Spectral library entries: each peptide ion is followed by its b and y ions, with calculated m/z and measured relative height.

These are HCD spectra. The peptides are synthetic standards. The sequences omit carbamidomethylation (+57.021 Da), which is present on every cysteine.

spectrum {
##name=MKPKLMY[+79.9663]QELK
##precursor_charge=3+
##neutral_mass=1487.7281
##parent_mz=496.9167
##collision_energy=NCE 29
147.113/0.070 (y(1))
260.143/0.050 (b(2))
260.197/0.080 (y(2))
389.239/0.010 (y(3))
446.188/0.010 (y(6)^2)
502.730/0.010 (y(7)^2)
517.298/0.010 (y(4))
566.777/0.090 (y(8)^2)
615.304/1.000 (y(9)^2)
679.351/0.140 (y(10)^2)
760.328/0.050 (y(5))
891.368/0.080 (y(6))
1004.452/0.170 (y(7))
1132.547/0.020 (y(8))
}

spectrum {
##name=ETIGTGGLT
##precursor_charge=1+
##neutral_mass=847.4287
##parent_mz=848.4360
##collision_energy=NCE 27
231.098/0.190 (b(2))
233.150/0.138 (y(2))
290.171/0.052 (y(3))
344.182/0.086 (b(3))
347.193/0.138 (y(4))
401.203/0.207 (b(4))
448.240/0.362 (y(5))
502.251/0.328 (b(5))
505.262/1.000 (y(6))
559.272/0.172 (b(6))
616.294/0.672 (b(7))
618.346/0.793 (y(7))
719.393/0.052 (y(8))
729.378/0.535 (b(8))
}

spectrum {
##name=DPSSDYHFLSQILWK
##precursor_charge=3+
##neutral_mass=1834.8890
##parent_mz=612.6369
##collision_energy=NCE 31
147.113/0.270 (y(1))
213.087/0.460 (b(2))
300.119/0.200 (b(3))
333.192/0.760 (y(2))
387.151/0.120 (b(4))
401.654/0.120 (b(7)^2)
446.276/0.360 (y(3))
475.188/0.030 (b(8)^2)
502.178/0.070 (b(5))
559.360/0.160 (y(4))
586.335/0.290 (y(9)^2)
639.275/0.030 (b(11)^2)
665.241/0.070 (b(6))
667.866/0.330 (y(10)^2)
687.419/0.110 (y(5))
695.817/0.020 (b(12)^2)
725.380/0.170 (y(11)^2)
768.896/0.440 (y(12)^2)
774.451/0.530 (y(6))
802.300/0.100 (b(7))
812.412/1.000 (y(13)^2)
860.938/0.060 (y(14)^2)
887.535/0.510 (y(7))
1034.603/0.420 (y(8))
1171.662/0.070 (y(9))
1277.543/0.030 (b(11))
}

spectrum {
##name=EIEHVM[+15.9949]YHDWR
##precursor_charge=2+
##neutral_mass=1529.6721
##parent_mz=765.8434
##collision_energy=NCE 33
175.119/0.100 (y(1))
243.134/0.040 (b(2))
361.198/1.000 (y(2))
378.173/0.100 (b(6)^2)
476.225/0.060 (y(3))
509.235/0.160 (b(4))
511.729/0.010 (y(7)^2)
580.259/0.130 (y(8)^2)
608.304/0.120 (b(5))
613.284/0.110 (y(4))
644.780/0.070 (y(9)^2)
755.339/0.040 (b(6))
776.347/0.120 (y(5))
918.403/0.020 (b(7))
923.383/0.140 (y(6))
1022.451/0.090 (y(7))
1055.462/0.010 (b(8))
1159.510/0.040 (y(8))
1170.488/0.080 (b(9))
1288.553/0.020 (y(9))
}

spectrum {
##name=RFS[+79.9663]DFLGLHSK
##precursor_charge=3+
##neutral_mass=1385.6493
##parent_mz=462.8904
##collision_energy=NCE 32
147.113/0.050 (y(1))
186.106/0.010 (y(3)^2)
234.145/0.100 (y(2))
242.648/0.020 (y(4)^2)
271.158/0.050 (y(5)^2)
304.177/0.250 (b(2))
327.700/0.080 (y(6)^2)
371.204/0.270 (y(3))
484.288/0.080 (y(4))
541.309/1.000 (y(5))
586.202/0.280 (b(4))
654.393/0.240 (y(6))
733.271/0.350 (b(5))
903.376/0.030 (b(7))
}

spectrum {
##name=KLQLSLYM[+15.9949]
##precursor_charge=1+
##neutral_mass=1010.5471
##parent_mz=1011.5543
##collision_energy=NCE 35
166.053/0.430 (y(1))
242.186/0.260 (b(2))
329.117/0.990 (y(2))
370.245/0.860 (b(3))
442.201/0.120 (y(3))
483.329/1.000 (b(4))
529.233/0.120 (y(4))
570.361/0.790 (b(5))
642.317/0.090 (y(5))
683.445/0.970 (b(6))
770.375/0.050 (y(6))
846.508/0.540 (b(7))
}

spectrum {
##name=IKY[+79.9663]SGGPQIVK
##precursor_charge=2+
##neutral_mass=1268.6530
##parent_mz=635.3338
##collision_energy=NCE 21
147.113/0.240 (y(1))
242.186/0.410 (b(2))
246.181/0.240 (y(2))
359.265/0.080 (y(3))
456.205/0.080 (b(8)^2)
485.216/0.240 (b(3))
512.747/0.220 (b(9)^2)
562.281/0.190 (b(10)^2)
572.248/0.070 (b(4))
578.792/0.720 (y(10)^2)
629.269/0.080 (b(5))
641.398/0.060 (y(6))
686.291/0.060 (b(6))
698.420/0.130 (y(7))
785.452/0.250 (y(8))
911.402/0.080 (b(8))
1024.486/0.200 (b(9))
1028.481/1.000 (y(9))
1123.555/0.290 (b(10))
}